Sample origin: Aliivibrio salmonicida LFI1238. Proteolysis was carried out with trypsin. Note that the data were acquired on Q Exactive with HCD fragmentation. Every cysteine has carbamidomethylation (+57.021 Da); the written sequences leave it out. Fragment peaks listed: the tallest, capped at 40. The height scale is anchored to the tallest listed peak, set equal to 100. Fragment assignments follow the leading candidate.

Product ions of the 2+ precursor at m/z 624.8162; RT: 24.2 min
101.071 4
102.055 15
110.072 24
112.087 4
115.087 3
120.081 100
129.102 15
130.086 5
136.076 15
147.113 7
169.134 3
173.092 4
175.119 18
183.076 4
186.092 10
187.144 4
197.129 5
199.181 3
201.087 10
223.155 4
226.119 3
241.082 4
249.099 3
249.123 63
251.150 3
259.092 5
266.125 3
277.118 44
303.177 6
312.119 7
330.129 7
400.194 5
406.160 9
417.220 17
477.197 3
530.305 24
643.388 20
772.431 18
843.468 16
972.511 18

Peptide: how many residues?
It has 10 residues.

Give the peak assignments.
y1 +R 175.119; y2 +Q 303.177; y3 +N 417.220; y4 +I 530.305; y5 +I 643.388; y6 +E 772.431; y7 +A 843.468; y8 +E 972.511; b2 +FE 277.118; b3 +E 406.160; b4 +A 477.197; y3-NH3 400.194; a2 249.123; int EA-CO 173.092; int EA-H2O 183.076; int EA 201.087; int EE-H2O 241.082; int EE 259.092; int EEA-H2O 312.119; int EEA 330.129; Imm-Q 101.071; Imm-E 102.055; Imm-R-NH3 112.087; Imm-F 120.081

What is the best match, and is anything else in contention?
- FEEAEIINQR | 0.99

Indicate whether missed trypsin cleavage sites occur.
None.

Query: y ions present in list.
y1, y2, y3, y4, y5, y6, y7 and y8.

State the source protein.
4-hydroxy-tetrahydrodipicolinate synthase (dapA, B6EJT2), residues 226 to 235.

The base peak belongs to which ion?
The peak at m/z 120.081 belongs to Imm-F, i.e. the immonium ion of phenylalanine.